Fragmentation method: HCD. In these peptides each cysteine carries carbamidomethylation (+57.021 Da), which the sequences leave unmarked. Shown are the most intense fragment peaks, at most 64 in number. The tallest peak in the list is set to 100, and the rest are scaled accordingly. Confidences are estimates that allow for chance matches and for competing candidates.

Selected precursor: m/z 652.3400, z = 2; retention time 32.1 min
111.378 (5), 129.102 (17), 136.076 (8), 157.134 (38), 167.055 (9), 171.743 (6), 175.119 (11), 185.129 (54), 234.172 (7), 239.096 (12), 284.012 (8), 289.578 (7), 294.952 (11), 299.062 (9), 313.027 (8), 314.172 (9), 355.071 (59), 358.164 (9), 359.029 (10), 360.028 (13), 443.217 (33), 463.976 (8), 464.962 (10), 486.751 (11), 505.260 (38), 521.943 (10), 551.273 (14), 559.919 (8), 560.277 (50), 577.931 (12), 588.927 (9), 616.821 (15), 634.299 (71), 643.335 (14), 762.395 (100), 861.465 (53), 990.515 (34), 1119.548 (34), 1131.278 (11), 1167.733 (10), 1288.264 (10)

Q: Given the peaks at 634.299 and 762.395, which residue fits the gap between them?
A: The residue mass of lysine (K) is 128.095, which matches the gap of 128.096.

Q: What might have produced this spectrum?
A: ALEEVKEAMQR
Confidence in the match: 0.99

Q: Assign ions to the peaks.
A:
762.395 y_6
634.299 y_5
185.129 b_2
861.465 y_7
560.277 y_9^2
157.134 a_2
505.260 y_4
1119.548 y_9
990.515 y_8
443.217 b_4
616.821 y_10^2
551.273 y_9-H2O^2
643.335 prec-H2O^2
486.751 y_8-H2O^2
175.119 y_1
358.164 internal EEV
314.172 b_3

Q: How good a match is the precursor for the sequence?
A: The theoretical value, m/z 652.3374, yields a relative error of +4.0 ppm.

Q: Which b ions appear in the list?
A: b2, b3 and b4.

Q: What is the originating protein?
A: Synaptic vesicle membrane protein VAT-1 homolog-like (VAT1L, Q9HCJ6), residues 356 to 366.

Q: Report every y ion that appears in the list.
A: y1, y4, y5, y6, y7, y8, y9 and y10.